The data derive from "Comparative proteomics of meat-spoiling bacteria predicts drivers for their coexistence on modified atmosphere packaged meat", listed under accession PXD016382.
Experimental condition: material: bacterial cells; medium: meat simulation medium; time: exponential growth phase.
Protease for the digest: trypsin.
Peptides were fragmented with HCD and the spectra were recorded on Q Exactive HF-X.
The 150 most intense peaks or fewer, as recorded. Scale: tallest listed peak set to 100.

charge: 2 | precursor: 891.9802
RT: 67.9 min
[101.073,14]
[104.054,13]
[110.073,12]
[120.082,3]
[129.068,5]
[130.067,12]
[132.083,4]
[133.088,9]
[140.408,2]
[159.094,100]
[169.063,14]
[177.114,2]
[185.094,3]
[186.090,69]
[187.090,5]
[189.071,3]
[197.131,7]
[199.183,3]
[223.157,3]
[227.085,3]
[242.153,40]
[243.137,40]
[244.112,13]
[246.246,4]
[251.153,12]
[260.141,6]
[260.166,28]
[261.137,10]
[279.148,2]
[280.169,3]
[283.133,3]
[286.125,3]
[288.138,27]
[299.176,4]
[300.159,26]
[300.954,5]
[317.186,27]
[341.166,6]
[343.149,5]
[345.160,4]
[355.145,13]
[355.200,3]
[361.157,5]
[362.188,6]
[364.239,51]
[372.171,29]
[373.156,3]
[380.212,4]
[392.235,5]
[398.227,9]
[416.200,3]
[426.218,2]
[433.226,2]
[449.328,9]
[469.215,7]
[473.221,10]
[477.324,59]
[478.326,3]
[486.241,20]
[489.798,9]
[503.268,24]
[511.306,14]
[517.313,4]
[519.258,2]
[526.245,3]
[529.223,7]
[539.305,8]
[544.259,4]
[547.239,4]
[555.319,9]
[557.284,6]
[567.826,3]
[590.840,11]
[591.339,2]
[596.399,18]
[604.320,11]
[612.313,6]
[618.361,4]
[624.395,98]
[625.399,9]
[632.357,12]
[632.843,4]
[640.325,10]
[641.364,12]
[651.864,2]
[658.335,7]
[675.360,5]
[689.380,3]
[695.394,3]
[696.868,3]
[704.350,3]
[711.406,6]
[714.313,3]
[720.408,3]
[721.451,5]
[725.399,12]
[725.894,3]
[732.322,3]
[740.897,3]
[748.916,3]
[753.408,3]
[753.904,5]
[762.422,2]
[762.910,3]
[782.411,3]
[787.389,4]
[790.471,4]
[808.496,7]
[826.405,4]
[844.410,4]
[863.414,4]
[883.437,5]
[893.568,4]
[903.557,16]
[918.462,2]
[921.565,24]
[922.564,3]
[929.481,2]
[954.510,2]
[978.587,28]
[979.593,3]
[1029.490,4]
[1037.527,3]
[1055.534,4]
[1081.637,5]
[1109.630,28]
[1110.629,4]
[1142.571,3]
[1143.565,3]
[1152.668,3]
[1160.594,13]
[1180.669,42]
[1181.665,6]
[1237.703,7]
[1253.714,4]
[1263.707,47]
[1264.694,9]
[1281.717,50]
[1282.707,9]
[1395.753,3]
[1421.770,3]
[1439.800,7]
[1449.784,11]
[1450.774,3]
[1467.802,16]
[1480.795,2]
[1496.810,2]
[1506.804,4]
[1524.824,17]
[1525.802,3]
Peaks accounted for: none made
Ranking: no confident match